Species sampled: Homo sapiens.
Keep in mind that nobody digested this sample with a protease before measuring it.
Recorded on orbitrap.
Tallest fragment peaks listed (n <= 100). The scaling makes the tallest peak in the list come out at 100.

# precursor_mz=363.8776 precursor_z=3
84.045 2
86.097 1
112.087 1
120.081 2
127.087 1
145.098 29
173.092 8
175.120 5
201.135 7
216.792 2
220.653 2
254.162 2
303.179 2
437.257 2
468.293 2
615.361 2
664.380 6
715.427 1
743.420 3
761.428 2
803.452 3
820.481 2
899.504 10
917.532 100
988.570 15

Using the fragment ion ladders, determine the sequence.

The precursor's neutral mass is 1088.611 Da, given m/z 363.8776 and charge 3+.

y ladder, read from the C-terminal end, beginning with water plus a proton (19.018):
y1 175.120: +156.102 = R
y2 303.179: +128.059 = Q
y? 664.380: +361.201 = a stretch of undetermined residues
y? 820.481: +156.101 = R
y? 917.532: +97.051 = P
y? 988.570: +71.038 = A
Going from the last y ion to the whole peptide (MH+): 101.05 = T

The steps fix TAPR[361.201]QR, where a mass stands for residues that they leave open.

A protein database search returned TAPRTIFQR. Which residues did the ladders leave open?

The gap of 361.201 is TIF, calculated 361.200.
Whole peptide: calculated 1088.609 Da, measured 1088.611.

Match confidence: 99%
Annotated peaks:
175.120	y1+
303.179	y2+
664.380	y5+
820.481	y6+
917.532	y7+
988.570	y8+
173.092	b2+
803.452	y6-NH3+
145.098	a2+
254.162	internal PR
468.293	internal PRTI
615.361	internal PRTIF
743.420	internal PRTIFQ
84.045	Q-NH3 immonium
86.097	L/I immonium
112.087	R-NH3 immonium
120.081	F immonium